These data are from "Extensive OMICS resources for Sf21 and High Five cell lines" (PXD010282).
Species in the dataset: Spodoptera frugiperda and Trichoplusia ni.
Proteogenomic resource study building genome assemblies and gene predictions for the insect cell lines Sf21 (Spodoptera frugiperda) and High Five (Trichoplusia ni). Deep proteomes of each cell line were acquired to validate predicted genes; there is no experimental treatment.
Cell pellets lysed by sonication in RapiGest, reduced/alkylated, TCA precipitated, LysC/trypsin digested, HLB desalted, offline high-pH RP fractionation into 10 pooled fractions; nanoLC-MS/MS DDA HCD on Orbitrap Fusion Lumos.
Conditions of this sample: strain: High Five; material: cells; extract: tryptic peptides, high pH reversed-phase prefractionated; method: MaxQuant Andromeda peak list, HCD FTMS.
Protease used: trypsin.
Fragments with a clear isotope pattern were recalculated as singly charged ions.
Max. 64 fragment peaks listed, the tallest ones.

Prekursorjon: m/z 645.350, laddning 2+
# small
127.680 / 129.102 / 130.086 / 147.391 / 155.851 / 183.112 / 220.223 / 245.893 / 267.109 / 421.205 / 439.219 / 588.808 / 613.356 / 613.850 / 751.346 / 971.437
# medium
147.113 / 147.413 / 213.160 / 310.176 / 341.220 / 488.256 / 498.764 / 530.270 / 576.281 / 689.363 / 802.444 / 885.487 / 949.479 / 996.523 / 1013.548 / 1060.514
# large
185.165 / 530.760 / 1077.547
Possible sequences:
1. LVQM[+15.9949]ILHEYK: 99%
Modified residues: oxidation on M4; Elemental formula: C59H96N14O16S; Intensity explained: 78%; Protein's organism: Trichoplusia ni; Order not shown by the fragments: none
Interpreted peaks: y1-H2O (129.10); y1-NH3 (130.09); y1 (147.11); a2 (185.17); b2 (213.16); internal-HE (267.11); y2 (310.18); b3 (341.22); y3-H2O (421.21); y3 (439.22); b4 (488.26); y8-H2O²⁺ (530.27); y8-NH3²⁺ (530.76); y4 (576.28); y9²⁺ (588.81); p-CH4SO²⁺ (613.36); y5 (689.36); y6 (802.44); y7-CH4SO (885.49); y7 (949.48); y8-CH4SO (1013.55); y8-NH3 (1060.51); y8 (1077.55)